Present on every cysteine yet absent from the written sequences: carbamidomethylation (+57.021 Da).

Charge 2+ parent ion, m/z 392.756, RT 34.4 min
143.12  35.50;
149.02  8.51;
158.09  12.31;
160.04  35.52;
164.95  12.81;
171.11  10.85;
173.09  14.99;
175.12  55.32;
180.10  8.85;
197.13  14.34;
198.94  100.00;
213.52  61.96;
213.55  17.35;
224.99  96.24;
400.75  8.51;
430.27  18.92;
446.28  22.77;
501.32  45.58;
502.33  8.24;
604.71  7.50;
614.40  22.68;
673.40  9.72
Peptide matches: {"GLIAVGVR": "99%"}
Modified residues: none
Share of listed intensity explained: 32%
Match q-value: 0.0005
Identified fragments: 143.12 is a2 | 158.09 is y1-NH3 | 171.11 is b2 | 175.12 is y1 | 430.27 is y4 | 501.32 is y5 | 614.40 is y6

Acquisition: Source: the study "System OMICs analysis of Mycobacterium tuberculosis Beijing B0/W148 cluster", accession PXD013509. The specimen is from Mycobacterium tuberculosis. Proteogenomic and multi-omics characterisation of Mycobacterium tuberculosis strain RUS_B0, a representative of the Beijing B0/W148 cluster, compared with reference strain H37Rv. Label-free proteomics of cultured cells was combined with genome and RNA-seq data to find expression differences, correct gene start sites and identify new genes; the H37Rv proteome came from a separate dataset. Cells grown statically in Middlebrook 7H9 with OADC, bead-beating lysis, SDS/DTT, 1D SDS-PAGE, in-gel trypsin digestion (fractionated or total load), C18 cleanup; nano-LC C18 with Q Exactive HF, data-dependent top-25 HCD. Recorded for this sample: material: cells; medium: Middlebrook 7H9 with OADC; extract: whole-cell lysate, in-gel trypsin digest. Protease: trypsin.